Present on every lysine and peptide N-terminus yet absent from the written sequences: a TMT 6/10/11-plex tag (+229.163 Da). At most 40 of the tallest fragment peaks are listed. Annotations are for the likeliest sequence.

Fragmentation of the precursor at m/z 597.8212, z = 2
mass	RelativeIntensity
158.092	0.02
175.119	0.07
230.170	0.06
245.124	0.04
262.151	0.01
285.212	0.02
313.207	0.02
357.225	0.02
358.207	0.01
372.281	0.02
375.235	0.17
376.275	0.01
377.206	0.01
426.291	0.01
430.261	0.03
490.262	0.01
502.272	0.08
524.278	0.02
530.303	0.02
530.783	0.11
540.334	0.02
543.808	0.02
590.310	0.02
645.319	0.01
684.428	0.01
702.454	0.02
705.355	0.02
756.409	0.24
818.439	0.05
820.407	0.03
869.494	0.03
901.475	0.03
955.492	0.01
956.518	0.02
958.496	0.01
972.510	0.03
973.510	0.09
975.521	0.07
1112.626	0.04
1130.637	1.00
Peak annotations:
158.092	y_1-NH3
175.119	y_1
230.170	intact tag
245.124	y_2-NH3
262.151	y_2
357.225	y_3-H2O
358.207	y_3-NH3
375.235	y_3
377.206	b_1
426.291	b_2-CH4SO
490.262	y_4
540.334	b_3-CH4SO
705.355	y_6
756.409	b_5-CH4SO
818.439	y_7
820.407	b_5
869.494	b_6-CH4SO
Candidates:
1) M[+15.9949]LNTDLSR, near certain, 99%
Modifications: oxidation on M1
Elemental formula: C46[13C]4H88N13[15N]O17S
Theoretical neutral mass: 1193.6277 Da
Measured neutral mass: 1193.628 Da

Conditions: Sampled organism(s): Canis lupus familiaris. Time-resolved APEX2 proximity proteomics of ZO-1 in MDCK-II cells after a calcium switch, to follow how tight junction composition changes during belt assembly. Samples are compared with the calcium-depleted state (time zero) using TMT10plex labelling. The sample: strain: MDCK-II. Proteolysis was carried out with trypsin. These spectra were measured on Orbitrap Fusion Lumos.